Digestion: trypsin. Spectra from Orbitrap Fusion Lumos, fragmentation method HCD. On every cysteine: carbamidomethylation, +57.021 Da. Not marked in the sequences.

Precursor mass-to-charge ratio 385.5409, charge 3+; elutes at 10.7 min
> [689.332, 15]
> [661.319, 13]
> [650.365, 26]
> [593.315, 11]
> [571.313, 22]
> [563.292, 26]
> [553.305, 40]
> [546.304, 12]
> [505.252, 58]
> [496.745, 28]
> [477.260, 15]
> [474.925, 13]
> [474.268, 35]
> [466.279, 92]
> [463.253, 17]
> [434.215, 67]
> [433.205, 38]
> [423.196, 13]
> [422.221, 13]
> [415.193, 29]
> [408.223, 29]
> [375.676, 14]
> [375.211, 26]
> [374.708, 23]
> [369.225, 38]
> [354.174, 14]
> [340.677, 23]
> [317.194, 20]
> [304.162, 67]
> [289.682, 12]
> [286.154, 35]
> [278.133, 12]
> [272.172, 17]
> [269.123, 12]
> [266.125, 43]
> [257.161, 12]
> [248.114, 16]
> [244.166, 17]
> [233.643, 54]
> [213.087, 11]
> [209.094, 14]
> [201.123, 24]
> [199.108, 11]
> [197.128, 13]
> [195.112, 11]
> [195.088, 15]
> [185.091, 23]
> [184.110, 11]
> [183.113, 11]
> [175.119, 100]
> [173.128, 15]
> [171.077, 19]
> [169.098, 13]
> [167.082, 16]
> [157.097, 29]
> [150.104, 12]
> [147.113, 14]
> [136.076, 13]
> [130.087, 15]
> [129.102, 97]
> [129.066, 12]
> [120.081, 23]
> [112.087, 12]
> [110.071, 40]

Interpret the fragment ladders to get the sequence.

With a charge of 3+, the precursor at m/z 385.5409 amounts to 1153.601 Da as a neutral molecule.

y-ion ladder, read starting at the C-terminus, from H2O plus a proton (19.018):
y1 175.119: +156.101 = R
y2 272.172: +97.053 = P
y3 369.225: +97.053 = P
y4 466.279: +97.054 = P
y5 553.305: +87.026 = S
y6 650.365: +97.060 = P
Intact peptide (MH+) less the final y ion: 504.24 = residues not identified by this step

Take a proton (1.007) as the start and read the b series from the N-terminus:
b2 195.088: +194.081 = tentatively G + H, order unknown
b3 266.125: +71.037 = A
b5 434.215: +168.090 = tentatively A + P, order unknown
b6 505.252: +71.037 = A
b8 689.332: +184.080 = tentatively P + S, order unknown

The steps fix [194.081 Da]A[168.090 Da]APSPPPR, where a mass stands for residues that they leave open.

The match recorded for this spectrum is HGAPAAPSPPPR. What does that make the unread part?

194.081: HG, 194.080 by calculation
168.090: PA, 168.090 by calculation
Its calculated mass is 1153.599 Da, and the precursor gives 1153.601.

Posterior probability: 99%
Fragment assignments: y1 at 175.119, y4 at 466.279, b5 at 434.215, b6 at 505.252, y4^2 at 233.643, b3 at 266.125, immonium H at 110.071, y5 at 553.305, y3 at 369.225, y6 at 650.365, y2 at 272.172, b3-H2O at 248.114, b2 at 195.088, a6 at 477.260, b8 at 689.332, immonium R-NH3 at 112.087